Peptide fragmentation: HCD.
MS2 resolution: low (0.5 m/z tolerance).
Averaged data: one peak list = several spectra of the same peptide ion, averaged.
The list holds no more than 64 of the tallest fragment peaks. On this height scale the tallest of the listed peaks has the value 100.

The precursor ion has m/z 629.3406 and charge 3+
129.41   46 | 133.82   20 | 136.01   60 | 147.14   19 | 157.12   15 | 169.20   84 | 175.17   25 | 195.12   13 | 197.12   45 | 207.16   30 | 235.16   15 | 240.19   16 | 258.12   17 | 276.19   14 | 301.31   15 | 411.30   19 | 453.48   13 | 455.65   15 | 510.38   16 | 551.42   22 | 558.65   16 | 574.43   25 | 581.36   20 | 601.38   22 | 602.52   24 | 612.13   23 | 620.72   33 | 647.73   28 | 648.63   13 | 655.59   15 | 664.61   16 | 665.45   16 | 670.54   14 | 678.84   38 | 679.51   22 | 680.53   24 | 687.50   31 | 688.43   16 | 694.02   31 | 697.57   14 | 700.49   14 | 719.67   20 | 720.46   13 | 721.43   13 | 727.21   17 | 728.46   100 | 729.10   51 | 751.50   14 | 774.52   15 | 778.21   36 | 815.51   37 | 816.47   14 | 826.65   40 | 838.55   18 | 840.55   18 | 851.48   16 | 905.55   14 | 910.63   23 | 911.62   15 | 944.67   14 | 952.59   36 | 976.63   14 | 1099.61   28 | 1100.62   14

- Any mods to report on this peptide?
  No.

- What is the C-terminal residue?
  R, arginine.

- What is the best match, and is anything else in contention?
  YAPVVGTVFHQLYHVR
Estimated probability: 0.99

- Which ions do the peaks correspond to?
  175.17 = y1, 411.30 = y3, 574.43 = y4, 687.50 = y5, 815.51 = y6, 952.59 = y7, 1099.61 = y8, 678.84 = y11++, 728.46 = y12++, 778.21 = y13++, 826.65 = y14++, 235.16 = b2, 157.12 = y1-H2O, 207.16 = a2, 136.01 = Y immonium, 816.47 = y6 M+1, 1100.62 = y8 M+1